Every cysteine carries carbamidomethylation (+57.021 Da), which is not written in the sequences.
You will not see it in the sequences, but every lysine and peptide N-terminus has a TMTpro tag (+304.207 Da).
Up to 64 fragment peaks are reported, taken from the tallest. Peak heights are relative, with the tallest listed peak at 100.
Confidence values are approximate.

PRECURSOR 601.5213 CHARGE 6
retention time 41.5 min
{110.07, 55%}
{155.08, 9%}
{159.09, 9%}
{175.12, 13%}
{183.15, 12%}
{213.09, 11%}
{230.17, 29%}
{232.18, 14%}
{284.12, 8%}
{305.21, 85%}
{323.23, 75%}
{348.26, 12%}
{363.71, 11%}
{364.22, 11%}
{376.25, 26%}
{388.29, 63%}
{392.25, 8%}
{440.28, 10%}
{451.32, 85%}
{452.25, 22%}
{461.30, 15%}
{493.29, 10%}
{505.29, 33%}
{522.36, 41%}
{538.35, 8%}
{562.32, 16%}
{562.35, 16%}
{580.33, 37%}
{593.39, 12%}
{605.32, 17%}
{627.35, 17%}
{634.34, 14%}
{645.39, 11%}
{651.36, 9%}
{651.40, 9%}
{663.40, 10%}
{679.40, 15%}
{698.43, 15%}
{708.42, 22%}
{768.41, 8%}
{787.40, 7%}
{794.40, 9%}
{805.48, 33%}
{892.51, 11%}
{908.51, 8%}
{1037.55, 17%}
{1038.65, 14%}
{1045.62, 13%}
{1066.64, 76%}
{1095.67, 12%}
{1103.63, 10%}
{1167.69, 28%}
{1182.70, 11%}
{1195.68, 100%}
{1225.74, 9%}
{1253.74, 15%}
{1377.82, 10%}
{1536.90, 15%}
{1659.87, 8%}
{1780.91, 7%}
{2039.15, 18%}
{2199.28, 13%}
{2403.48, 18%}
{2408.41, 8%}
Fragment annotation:
451.32	y1
522.36	y2
651.40	y3
708.42	y4
805.48	y5
892.51	y6
1536.90	y9
2199.28	y12
376.25	b1
505.29	b2
634.34	b3
1066.64	b4
1195.68	b5
348.26	a1
1038.65	a4
1167.69	a5
284.12	internal PGE
645.39	internal PKD
663.40	internal TEK
305.21	tag ion
Best match: AEEKEPLTEKPKDSPGEAK [secure, 99%]
Molecular formula: C129[13C]35H272N28[15N]10O49; Precursor mass error: +0.1 ppm; Intensity explained: 47%; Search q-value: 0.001; Source protein: Neurofilament heavy polypeptide (Nefh, P16884); Protein positions: 924-942; Taxon: Rattus norvegicus; Measured neutral mass: 3603.084 Da

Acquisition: Sample: Rattus norvegicus. The protease here was trypsin. The experiment used Q Exactive HF as its mass spectrometer.